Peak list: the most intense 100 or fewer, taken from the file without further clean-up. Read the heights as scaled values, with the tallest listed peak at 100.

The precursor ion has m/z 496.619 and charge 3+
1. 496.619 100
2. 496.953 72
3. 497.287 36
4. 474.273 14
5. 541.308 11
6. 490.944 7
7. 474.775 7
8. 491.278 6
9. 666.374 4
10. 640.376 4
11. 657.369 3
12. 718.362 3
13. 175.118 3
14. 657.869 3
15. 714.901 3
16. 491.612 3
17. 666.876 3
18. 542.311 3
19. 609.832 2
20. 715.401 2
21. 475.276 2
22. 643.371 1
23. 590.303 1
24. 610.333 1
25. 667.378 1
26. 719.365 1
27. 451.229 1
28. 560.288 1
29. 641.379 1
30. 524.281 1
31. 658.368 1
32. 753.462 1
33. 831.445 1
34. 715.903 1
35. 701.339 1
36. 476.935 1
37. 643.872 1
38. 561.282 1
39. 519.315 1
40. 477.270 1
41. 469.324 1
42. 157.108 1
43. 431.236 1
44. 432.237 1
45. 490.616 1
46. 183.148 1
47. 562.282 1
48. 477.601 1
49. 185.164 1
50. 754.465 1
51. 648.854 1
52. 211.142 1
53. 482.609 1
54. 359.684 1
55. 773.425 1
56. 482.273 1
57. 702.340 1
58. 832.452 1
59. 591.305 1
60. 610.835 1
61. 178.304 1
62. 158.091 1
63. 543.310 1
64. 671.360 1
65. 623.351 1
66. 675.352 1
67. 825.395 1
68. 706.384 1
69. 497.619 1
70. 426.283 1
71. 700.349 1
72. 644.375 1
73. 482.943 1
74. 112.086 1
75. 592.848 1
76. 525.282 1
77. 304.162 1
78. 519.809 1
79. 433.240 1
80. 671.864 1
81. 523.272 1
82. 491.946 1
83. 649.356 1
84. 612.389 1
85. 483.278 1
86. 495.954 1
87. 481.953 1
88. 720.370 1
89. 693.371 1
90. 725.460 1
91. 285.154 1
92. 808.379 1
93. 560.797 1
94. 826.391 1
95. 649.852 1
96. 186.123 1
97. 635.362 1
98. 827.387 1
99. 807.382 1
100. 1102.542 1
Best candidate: RLVGDVIQRFER
Confidence: 99%
Alternative assignments: n/a
Molecular formula: C65H110N22O18
Matched intensity: 93%
Backbone bonds with an ion: 9 of 11
Source protein: Nucleoside diphosphate kinase, mitochondrial (NME4, O00746)
Protein positions: 52-63
Measured neutral mass: 1486.835 Da
Fragment matches:
  112.086 imm. R-NH3
  157.108 y_1-H2O
  158.091 y_1-NH3
  175.118 y_1
  304.162 y_2
  359.684 y_5-NH3++
  426.283 b_4
  432.237 int. QRF
  433.240 int. QRF isotope
  451.229 y_3
  474.273 y_7++
  474.775 y_7++ isotope
  475.276 y_7++ 2nd isotope
  490.616 precursor-H2O+++
  490.944 precursor-NH3+++
  491.278 precursor-NH3+++ isotope
  491.612 precursor-NH3+++ 2nd isotope
  491.946 precursor-NH3+++ 3rd isotope
  496.619 precursor+++
  496.953 precursor+++ isotope
  497.287 precursor+++ 2nd isotope
  497.619 precursor+++ 3rd isotope
  519.315 b_9++
  523.272 y_8-NH3++
  524.281 b_5-NH3
  525.282 b_5-NH3 isotope
  541.308 b_5
  542.311 b_5 isotope
  543.310 b_5 2nd isotope
  590.303 y_4-NH3
  591.305 y_4-NH3 isotope
  592.848 b_10++
  609.832 y_10++
  610.333 y_10++ isotope
  610.835 y_10++ 2nd isotope
  623.351 b_6-NH3
  640.376 b_6
  641.379 b_6 isotope
  648.854 b_11-NH3++
  649.356 b_11-NH3++ isotope
  657.369 b_11++
  657.869 b_11++ isotope
  658.368 b_11++ 2nd isotope
  666.374 y_11++
  666.876 y_11++ isotope
  667.378 y_11++ 2nd isotope
  718.362 y_5-NH3
  719.365 y_5-NH3 isotope
  720.370 y_5-NH3 2nd isotope
  725.460 a_7
  753.462 b_7
  754.465 b_7 isotope
  831.445 y_6-NH3
  832.452 y_6-NH3 isotope

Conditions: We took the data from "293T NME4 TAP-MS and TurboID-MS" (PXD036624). The sample was obtained from Homo sapiens. Sample conditions: strain: HEK293T; material: cells; treatment: bait: NME4. The peptides result from digestion with trypsin. The fragmentation method was HCD, and the measurements were made on Q Exactive HF.